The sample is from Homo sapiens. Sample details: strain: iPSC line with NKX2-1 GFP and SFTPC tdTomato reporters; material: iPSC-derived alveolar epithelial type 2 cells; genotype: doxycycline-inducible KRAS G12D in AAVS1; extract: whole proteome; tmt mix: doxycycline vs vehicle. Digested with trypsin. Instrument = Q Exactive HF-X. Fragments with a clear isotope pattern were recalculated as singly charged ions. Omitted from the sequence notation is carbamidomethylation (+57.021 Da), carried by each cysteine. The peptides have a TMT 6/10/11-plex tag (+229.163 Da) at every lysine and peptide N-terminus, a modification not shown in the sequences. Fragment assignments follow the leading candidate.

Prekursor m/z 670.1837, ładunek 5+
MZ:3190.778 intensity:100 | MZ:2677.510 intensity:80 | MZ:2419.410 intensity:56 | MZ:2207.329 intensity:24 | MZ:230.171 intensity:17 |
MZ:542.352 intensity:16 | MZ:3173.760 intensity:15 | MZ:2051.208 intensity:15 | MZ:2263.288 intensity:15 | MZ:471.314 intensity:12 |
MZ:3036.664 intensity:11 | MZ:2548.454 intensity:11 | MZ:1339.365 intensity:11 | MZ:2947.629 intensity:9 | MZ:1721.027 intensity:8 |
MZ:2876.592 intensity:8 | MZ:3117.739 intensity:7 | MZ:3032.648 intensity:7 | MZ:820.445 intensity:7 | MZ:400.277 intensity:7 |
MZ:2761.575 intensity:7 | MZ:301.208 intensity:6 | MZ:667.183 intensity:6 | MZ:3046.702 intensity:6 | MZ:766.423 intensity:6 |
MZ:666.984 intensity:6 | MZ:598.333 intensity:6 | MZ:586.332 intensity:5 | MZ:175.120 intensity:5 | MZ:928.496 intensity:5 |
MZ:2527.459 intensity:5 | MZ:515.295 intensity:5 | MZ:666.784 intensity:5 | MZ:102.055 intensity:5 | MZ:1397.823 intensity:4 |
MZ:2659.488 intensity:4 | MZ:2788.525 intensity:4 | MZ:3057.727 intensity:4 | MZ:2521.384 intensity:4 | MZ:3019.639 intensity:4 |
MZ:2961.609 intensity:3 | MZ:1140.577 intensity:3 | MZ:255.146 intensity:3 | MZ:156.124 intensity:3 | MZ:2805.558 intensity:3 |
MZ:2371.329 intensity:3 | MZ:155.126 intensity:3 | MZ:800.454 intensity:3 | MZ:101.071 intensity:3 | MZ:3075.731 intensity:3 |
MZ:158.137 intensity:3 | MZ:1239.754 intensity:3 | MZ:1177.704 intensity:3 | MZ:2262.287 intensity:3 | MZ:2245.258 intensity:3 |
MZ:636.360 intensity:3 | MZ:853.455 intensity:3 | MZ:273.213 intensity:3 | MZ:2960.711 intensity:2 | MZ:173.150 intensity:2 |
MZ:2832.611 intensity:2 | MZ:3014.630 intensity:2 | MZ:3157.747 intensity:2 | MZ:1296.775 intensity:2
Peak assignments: 175.12: y(1) +R; 515.30: y(5); 586.33: y(6) +A; 820.45: y(8) +PH; 1177.70: y(9) +K; 1721.03: y(12) +GKE; 2207.33: y(14) +KE; 2419.41: y(16) +PD; 2548.45: y(17) +E; 2677.51: y(18) +E; 2805.56: y(19) +Q; 2876.59: y(20) +A; 2947.63: y(21) +A; 3046.70: y(22) +V; 301.21: b(1) +A; 400.28: b(2) +V; 471.31: b(3) +A; 542.35: b(4) +A; 928.50: b(7) +QEE; 1140.58: b(9) +PD; 2527.46: b(15); 2761.58: b(17) +PH; 2832.61: b(18) +A; 3075.73: b(21) +GVS; 255.15: y(2)-NH3; 2659.49: y(18)-H2O; 2788.53: y(19)-NH3; 3057.73: b(21)-H2O; 273.21: a(1); 666.78: precursor-NH3^5; 101.07: immonium Q; 102.06: immonium E; 230.17: cleaved tag; 666.98: precursor-NH3^5 isotope; 667.18: precursor-NH3^5 2nd isotope
Likeliest peptide: AVAAQEEPDKEGKEKPHAGVSPR
How sure: firm
Modifications: only the fixed ones
Formula: C135[13C]16H248N36[15N]4O44
Precursor error: +0.1 ppm
Share of listed intensity explained: 59%
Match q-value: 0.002
Species: Homo sapiens
Measured neutral mass: 3345.882 Da
Stretches of unproven order: P8-D9, K10-E11, G12-E14, P16-H17, G19-S21